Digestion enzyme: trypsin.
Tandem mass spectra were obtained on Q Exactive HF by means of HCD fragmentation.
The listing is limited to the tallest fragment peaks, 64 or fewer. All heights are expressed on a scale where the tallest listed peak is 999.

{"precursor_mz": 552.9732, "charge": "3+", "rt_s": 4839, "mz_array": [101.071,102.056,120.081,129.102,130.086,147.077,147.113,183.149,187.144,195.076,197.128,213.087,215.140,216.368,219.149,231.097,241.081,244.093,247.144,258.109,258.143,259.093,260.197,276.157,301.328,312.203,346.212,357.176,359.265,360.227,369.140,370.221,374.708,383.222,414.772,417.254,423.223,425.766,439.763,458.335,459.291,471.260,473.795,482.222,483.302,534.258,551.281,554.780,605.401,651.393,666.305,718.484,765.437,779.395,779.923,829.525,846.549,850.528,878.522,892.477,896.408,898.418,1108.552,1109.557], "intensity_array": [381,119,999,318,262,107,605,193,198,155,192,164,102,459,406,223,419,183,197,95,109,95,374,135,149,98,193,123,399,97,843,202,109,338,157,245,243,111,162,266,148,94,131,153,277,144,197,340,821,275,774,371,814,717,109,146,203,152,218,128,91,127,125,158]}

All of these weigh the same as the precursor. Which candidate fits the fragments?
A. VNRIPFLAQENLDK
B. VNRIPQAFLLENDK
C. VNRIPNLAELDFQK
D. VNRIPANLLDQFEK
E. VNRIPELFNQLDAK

D, that is, VNRIPANLLDQFEK. Tally of matched b and y ions: 3 for A, 3 for B, 6 for C, 14 for D and 3 for E.

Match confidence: 0.99
Explained peaks: 120.081: immonium F; 765.437: b7; 666.305: y5; 779.395: y6; 147.113: y1; 101.071: immonium Q; 383.222: b7(2+); 129.102: y1-18; 483.302: b4; 651.393: b6; 130.086: y1-17; 423.223: y3; 878.522: b8; 370.221: b3; 551.281: y4; 439.763: b8(2+); 850.528: a8; 534.258: y4-17; 276.157: y2; 892.477: y7; 357.176: int. LDQ; 102.056: immonium E; 374.708: b7-17(2+); 258.143: y2-18
Looks chimeric with: EEQIFVVIK, charge 2, m/z 552.82; its peaks: 259.093: b2; 260.197: y2; 359.265: y3; 458.335: y4; 605.401: y5; 718.484: y6; 846.549: y7